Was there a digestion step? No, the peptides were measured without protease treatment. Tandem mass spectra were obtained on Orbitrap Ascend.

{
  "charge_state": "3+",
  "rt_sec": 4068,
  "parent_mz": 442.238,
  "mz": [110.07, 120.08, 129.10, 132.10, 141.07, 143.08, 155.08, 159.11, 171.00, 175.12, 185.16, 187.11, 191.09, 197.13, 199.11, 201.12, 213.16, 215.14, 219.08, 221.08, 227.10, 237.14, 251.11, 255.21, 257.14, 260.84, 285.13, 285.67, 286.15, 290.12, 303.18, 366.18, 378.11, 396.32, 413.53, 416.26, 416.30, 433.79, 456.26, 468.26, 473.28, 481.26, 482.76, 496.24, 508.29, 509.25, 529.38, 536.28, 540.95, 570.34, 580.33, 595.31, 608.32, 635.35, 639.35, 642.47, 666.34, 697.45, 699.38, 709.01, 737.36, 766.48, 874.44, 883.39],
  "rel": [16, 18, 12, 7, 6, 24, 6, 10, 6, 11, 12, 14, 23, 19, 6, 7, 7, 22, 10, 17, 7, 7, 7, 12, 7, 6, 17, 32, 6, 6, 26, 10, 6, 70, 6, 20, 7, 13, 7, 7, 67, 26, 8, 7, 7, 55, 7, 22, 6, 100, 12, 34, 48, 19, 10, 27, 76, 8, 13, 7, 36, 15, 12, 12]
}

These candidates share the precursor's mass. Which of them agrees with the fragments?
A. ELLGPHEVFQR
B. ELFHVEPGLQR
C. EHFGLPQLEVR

The answer is B. Number of matched b and y ions: 2 for A, 8 for B and 1 for C.

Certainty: 0.99
Peaks accounted for: {"570.34": "y5", "473.28": "y4", "509.25": "b4-H2O", "608.32": "b5-H2O", "737.36": "b6-H2O", "285.67": "y5++", "303.18": "y2", "215.14": "a2", "416.26": "y3", "120.08": "immonium F", "285.13": "internal FH", "110.07": "immonium H", "699.38": "y6", "175.12": "y1", "366.18": "internal HVE", "227.10": "internal EP", "468.26": "y8++", "257.14": "internal FH-CO", "456.26": "y4-NH3", "237.14": "internal HV", "286.15": "y2-NH3", "199.11": "internal EP-CO", "155.08": "internal PG"}